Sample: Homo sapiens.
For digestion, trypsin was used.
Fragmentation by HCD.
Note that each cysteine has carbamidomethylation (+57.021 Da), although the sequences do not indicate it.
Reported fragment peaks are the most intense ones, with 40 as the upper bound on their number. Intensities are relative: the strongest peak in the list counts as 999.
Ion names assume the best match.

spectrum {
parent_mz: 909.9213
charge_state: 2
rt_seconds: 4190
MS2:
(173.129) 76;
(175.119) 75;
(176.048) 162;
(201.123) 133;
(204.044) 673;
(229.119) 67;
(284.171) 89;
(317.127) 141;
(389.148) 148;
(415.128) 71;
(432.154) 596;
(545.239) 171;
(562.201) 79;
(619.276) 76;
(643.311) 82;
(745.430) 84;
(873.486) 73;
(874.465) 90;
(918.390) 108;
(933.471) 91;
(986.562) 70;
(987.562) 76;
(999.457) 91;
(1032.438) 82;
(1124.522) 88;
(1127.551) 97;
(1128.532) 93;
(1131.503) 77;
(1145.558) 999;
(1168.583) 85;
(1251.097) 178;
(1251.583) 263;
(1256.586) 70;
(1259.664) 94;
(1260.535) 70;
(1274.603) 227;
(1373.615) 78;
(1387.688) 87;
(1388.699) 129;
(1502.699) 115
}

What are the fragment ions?
y2 +HK at 284.171, y8 at 933.471, y10 +PD at 1145.558, y11 +E at 1274.603, y12 +L at 1387.688, y13 +D at 1502.699, b1 +(+43.01)-C at 204.044, b2 +I at 317.127, b3 +D at 432.154, b4 +L at 545.239, y10-H2O at 1127.551, y10-NH3 at 1128.532, y11-H2O at 1256.586, a1 at 176.048, int. ID-CO at 201.123, int. ID at 229.119, y12 isotope at 1388.699

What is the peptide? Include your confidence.
(+43.01)-CIDLEPDNATTYVHK, 0.99

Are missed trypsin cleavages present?
Zero.

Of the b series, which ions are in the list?
b1, b2, b3 and b4.